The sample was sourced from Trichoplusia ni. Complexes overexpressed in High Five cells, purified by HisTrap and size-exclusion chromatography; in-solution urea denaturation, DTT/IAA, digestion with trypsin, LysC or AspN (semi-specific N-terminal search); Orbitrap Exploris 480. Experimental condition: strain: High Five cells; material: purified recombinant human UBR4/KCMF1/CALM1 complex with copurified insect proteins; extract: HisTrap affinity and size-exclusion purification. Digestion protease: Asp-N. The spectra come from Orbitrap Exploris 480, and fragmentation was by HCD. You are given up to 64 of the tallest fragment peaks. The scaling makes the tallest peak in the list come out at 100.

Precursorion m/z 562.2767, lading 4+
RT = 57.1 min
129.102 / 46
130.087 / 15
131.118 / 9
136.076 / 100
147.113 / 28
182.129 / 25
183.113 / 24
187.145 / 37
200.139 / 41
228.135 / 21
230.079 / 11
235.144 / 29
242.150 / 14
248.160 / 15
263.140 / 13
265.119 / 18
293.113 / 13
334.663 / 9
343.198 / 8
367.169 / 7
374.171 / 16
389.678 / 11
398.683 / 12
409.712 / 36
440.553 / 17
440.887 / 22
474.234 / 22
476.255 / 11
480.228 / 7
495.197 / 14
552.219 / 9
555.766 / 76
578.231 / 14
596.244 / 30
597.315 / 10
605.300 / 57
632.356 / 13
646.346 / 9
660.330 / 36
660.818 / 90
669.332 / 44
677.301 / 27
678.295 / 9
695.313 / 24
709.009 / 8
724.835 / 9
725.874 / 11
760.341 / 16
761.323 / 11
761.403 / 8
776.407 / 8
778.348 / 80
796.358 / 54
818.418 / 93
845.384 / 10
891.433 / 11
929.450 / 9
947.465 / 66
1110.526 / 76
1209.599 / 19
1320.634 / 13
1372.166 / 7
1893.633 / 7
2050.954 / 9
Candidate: DNQHTVTIQVYEGERPMTK
Chance of being right: 99%
Other candidates: -
Formula: C95H152N28O33S
Precursor error: -0.9 ppm
Share of listed intensity explained: 83%
Cleavages seen: 15 of 18
Precursor neutral mass: 2245.078 Da
Peak assignments: 129.102: y1-H2O, 130.087: y1-NH3, 136.076: imm Y, 147.113: y1, 200.139: QV-CO internal, 228.135: QV internal, 230.079: b2, 235.144: VY-CO internal, 242.150: IQ internal, 248.160: y2, 263.140: VY internal, 265.119: YE-CO internal, 293.113: YE internal, 343.198: TIQ internal, 389.678: b7-H2O++, 398.683: b7++, 409.712: y7++, 474.234: y8++, 476.255: y4, 495.197: b4, 555.766: y9++, 578.231: b5-H2O, 596.244: b5, 605.300: y10++, 632.356: y5, 660.330: y11-H2O++, 660.818: y11-NH3++, 669.332: y11++, 677.301: b6-H2O, 678.295: b6-NH3, 695.313: b6, 725.874: y12++, 761.403: y6, 776.407: y13++, 778.348: b7-H2O, 796.358: b7, 818.418: y7, 891.433: b8-H2O, 929.450: y8-H2O, 947.465: y8, 1110.526: y9, 1209.599: y10, 1320.634: y11-NH3